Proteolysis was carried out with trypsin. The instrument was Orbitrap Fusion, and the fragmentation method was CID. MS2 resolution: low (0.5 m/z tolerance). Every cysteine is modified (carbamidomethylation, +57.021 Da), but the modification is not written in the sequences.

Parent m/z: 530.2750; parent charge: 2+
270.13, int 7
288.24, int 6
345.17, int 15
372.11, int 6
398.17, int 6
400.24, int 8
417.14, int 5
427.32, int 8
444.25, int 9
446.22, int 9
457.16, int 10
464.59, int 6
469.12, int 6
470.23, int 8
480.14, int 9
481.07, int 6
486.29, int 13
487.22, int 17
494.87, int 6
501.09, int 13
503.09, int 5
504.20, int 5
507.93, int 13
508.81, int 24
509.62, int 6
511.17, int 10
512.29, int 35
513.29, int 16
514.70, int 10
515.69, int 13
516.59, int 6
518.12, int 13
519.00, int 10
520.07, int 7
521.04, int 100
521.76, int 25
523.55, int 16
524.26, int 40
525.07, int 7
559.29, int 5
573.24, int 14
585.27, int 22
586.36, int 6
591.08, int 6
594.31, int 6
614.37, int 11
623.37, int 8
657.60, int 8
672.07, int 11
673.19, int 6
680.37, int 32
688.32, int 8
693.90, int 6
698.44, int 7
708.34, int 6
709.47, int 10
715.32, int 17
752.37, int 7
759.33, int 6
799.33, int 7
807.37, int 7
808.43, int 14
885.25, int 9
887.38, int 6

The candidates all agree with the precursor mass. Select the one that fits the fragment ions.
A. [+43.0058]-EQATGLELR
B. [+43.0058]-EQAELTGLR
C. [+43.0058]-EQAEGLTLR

B

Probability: 0.90
Matched peaks: y2 (288.24), y3 (345.17), y4 (446.22), y5 (559.29), y6 (688.32), y7 (759.33), y8 (887.38), y8^2+ (444.25), b3 (372.11), b4 (501.09), b5 (614.37), b6 (715.32), b8 (885.25), y2-H2O (270.13), precursor-H2O^2+ (521.04)